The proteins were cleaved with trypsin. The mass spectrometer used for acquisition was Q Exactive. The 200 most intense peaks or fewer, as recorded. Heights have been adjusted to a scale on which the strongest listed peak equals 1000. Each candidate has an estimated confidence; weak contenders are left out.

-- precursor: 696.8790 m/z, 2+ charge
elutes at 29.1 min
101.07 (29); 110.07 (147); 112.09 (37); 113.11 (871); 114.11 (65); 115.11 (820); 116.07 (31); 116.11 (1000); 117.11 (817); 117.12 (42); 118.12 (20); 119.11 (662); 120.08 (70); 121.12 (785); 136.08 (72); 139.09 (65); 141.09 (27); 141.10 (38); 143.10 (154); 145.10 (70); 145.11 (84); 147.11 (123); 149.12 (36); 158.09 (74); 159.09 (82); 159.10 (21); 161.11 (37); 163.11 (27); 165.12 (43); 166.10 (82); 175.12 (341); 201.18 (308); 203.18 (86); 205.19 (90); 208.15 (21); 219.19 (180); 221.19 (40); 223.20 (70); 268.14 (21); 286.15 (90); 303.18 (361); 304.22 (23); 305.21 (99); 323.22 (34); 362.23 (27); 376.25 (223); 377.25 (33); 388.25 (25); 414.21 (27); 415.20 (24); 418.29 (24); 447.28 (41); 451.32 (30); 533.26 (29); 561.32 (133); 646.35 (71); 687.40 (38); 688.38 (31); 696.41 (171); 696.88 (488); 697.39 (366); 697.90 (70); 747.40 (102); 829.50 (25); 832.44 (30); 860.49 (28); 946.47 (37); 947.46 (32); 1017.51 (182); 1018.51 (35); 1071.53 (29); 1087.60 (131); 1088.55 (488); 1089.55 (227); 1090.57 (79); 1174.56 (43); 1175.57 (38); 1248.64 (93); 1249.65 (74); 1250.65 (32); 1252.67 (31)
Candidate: (+304.21)-AANWLTEQR
Reliability: almost certain, 99%
Lower-ranked matches: nothing close
Molecular formula: C54[13C]7H97N18[15N]O18
Bonds covered: 7 of 8
Protein match: Putative complement component c4a (C4A, A0A3T0QI28)
Precursor neutral mass: 1391.743 Da
Stretches of unproven order: T6-E7
Peak annotations: y1 (175.12); y2 (303.18); y4 (533.26); y5 (646.35); y6 (832.44); y7 (946.47); y8 (1017.51); b1 (376.25); b2 (447.28); b3 (561.32); b4 (747.40); b5 (860.49); b7 (1090.57); y1-17 (158.09); y2-17 (286.15); y3-18 (414.21); precursor-17(2+) (688.38); precursor(2+) (696.88); immonium Q (101.07); immonium R-17 (112.09); immonium W (159.09); intact tag (305.21); reporter ion (113.11); reporter ion (114.11); reporter ion (115.11); reporter ion (116.11); reporter ion (117.11); reporter ion (117.12); reporter ion (118.12); reporter ion (119.11); reporter ion (121.12); b1+i (377.25); y7+i (947.46); y8+i (1018.51)